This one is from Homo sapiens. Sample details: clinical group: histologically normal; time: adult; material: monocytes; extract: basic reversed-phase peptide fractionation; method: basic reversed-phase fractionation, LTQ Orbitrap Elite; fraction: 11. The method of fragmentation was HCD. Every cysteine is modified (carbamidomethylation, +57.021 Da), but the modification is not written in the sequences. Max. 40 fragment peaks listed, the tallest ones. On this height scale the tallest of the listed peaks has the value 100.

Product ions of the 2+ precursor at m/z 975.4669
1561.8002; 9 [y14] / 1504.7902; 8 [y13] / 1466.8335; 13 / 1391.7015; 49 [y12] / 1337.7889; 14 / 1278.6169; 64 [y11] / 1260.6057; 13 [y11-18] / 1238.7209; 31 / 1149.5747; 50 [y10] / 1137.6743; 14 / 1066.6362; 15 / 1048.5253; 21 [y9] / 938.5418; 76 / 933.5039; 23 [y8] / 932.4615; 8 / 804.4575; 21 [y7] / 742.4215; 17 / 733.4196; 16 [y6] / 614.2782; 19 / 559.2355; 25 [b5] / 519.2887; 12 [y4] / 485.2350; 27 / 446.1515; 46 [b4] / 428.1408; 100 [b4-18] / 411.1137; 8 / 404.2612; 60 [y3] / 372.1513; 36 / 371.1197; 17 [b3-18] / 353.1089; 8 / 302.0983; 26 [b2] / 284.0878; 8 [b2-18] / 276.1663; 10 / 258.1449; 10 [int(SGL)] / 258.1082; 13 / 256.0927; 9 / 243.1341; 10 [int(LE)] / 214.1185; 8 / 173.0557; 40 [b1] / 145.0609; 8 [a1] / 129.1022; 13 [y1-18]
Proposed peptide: (carb)-EESGLLETDEATLDTRK - confident, 99%
Precursor error: -1.7 ppm
Explained intensity: 67%
Bonds covered: 13 of 16
Precursor neutral mass: 1948.919 Da
Residues whose order the peaks leave open: T12-L13, T15-K17